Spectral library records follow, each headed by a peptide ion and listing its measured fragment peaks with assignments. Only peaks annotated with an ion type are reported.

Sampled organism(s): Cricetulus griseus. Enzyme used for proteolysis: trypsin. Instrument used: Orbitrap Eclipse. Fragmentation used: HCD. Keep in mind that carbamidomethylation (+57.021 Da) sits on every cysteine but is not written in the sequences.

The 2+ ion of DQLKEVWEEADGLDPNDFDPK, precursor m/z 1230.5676
226.155 123 y2-H2O
227.066 26 b2-NH3
242.187 109 internal LK
244.093 396 b2
244.166 999 y2
327.130 46 internal DPN
357.177 162 b3
357.215 32 internal KEV
359.193 62 y3
442.157 37 internal DPND
445.171 26 internal WEE
468.247 30 b4-NH3
470.298 36 internal LKEV
485.272 48 b4
506.261 94 y4
543.293 34 internal KEVW
589.226 427 internal PNDFD
596.305 101 b5-H2O
614.315 261 b5
621.286 31 y5
685.387 39 a6
713.383 240 b6
814.374 39 y7-H2O
832.384 706 y7
871.468 31 a7
899.461 92 b7
947.410 90 y8
1028.505 51 b8
1117.517 142 y10
1157.547 77 b9
1228.578 42 b10
1232.542 39 y11
1303.579 62 y12
1343.608 92 b11
1432.621 47 y13
1513.712 36 b13
1514.722 37 b13 M+1
1561.660 62 y14
1628.740 157 b14
1629.744 180 b14 M+1
1747.741 80 y15
1748.748 98 y15 M+1
1846.808 40 y16
1975.861 28 y17
Reliability: almost certain, 99%

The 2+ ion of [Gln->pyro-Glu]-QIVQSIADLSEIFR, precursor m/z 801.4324
175.119 94 y1
198.087 162 internal QS-H2O
216.098 67 internal QS
228.134 244 internal VQ
296.197 75 a3
297.156 67 internal VQS-H2O
315.166 46 internal VQS
322.187 123 y2
324.192 265 b3
341.219 84 internal IVQ
435.272 141 y3
452.250 221 b4
521.272 384 b5-H2O
539.283 150 b5
564.314 109 y4
630.834 114 y11-H2O^2+
634.357 160 b6-H2O
651.346 245 y5
723.404 44 b7
764.430 246 y6
879.457 319 y7
950.495 999 y8
1063.577 262 y9
1150.609 418 y10
1278.664 60 y11
Reliability: almost certain, 99%